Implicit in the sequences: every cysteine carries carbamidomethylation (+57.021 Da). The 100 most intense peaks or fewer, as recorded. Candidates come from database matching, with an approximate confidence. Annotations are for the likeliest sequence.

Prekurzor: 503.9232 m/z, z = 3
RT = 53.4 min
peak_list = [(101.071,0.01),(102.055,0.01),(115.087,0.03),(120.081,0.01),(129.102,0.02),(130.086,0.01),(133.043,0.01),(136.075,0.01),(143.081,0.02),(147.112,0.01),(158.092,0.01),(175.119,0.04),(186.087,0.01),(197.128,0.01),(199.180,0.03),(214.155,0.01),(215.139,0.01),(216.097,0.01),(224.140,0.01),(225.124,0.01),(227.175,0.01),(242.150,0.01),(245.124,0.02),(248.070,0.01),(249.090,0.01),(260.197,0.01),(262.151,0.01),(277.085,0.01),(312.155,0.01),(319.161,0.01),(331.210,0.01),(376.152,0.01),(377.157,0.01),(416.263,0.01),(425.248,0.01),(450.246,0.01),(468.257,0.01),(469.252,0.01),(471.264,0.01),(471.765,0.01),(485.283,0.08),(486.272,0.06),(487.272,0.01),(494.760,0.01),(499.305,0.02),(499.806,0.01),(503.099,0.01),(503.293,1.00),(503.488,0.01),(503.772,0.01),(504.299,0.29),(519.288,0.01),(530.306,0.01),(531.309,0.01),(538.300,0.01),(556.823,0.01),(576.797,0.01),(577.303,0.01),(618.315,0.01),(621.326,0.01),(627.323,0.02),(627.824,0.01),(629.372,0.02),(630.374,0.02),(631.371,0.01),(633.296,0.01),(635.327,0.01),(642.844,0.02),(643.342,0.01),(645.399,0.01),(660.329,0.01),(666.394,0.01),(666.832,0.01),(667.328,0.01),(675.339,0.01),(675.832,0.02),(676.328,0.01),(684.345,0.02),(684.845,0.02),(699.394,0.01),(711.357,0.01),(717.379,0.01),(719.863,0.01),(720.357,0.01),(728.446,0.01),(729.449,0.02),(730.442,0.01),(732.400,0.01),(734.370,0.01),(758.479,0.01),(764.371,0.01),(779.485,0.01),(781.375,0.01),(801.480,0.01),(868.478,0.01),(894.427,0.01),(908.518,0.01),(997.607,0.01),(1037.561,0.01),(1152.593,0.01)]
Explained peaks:
m/z 175.119: y1
m/z 115.087: a2
m/z 684.345: y11++
m/z 143.081: b2
m/z 675.832: y11-NH3++
m/z 627.323: y10++
m/z 684.845: y11++ isotope
m/z 538.300: y4
m/z 676.328: y11-NH3++ isotope
m/z 576.797: y9++
m/z 627.824: y10++ isotope
m/z 102.055: imm E
m/z 779.485: y6
m/z 158.092: y1-NH3
m/z 666.394: y5
m/z 136.075: imm Y
m/z 719.863: y12++
m/z 1152.593: y9
m/z 519.288: y8++
m/z 908.518: y7
m/z 711.357: y12-NH3++
m/z 675.339: y11-H2O++
m/z 577.303: y9++ isotope
m/z 618.315: y10-H2O++
m/z 1037.561: y8
Interpretation: AANTDEELKSYLR, probability 0.99
PTMs: none
Chemical formula: C64H104N18O24
Theoretical neutral mass: 1508.7471 Da
Error: +0.5 ppm
Bonds covered: 10 of 12
Protein match: pyridoxal kinase (DWX27_07345, A0A412PB04)
Protein positions: 159-171
Organism: Bacteroides intestinalis
Measured neutral mass: 1508.748 Da
Probably co-isolated: M(ox)EVVNALGR [z=2] - b2 277.085, b3 376.152, y4 416.263, y5 530.306, y6 629.372, y7 728.446

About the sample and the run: Protease: trypsin. For these measurements the instrument was Orbitrap Exploris 480 and fragmentation was done by HCD.